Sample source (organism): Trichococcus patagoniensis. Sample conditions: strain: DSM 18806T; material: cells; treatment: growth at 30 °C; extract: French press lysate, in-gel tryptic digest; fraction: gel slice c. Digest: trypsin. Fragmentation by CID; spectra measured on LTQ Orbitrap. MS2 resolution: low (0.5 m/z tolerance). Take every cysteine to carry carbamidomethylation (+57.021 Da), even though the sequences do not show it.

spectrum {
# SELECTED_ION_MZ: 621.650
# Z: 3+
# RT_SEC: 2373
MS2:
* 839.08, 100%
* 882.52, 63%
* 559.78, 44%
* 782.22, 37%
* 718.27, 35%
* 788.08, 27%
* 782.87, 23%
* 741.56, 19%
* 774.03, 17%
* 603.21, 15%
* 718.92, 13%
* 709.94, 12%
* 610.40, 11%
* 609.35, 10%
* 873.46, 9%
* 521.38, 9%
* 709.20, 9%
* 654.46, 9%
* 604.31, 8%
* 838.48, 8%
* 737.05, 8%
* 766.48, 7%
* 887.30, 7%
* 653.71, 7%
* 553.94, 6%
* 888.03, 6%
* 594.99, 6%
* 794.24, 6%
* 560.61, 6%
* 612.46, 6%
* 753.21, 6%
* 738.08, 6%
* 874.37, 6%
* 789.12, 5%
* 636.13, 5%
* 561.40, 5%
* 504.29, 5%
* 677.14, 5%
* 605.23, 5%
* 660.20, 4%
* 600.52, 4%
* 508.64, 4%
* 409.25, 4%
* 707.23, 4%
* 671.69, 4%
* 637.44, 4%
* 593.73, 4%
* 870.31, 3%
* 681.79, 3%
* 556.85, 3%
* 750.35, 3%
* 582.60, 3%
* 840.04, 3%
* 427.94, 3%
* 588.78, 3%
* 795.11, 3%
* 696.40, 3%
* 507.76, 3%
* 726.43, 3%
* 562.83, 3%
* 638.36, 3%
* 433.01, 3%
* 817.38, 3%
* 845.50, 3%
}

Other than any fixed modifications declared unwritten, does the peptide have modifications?
No, nothing to report.

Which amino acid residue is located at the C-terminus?
Lysine, K.

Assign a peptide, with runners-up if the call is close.
VSLQESVLHYADLTCK, very high, 99%

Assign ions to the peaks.
y_4+ = 521.38, y_14+++ = 559.78, y_10++ = 610.40, y_12++ = 718.27, y_13++ = 782.22, y_14++ = 839.08, y_7+ = 870.31, y_15-H2O++ = 873.46, y_15++ = 882.52

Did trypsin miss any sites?
None present.

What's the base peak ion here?
m/z: 839.08 | Ion: y_14++ | Description: the last 14 residues (LQESVLHYADLTCK), charge 2+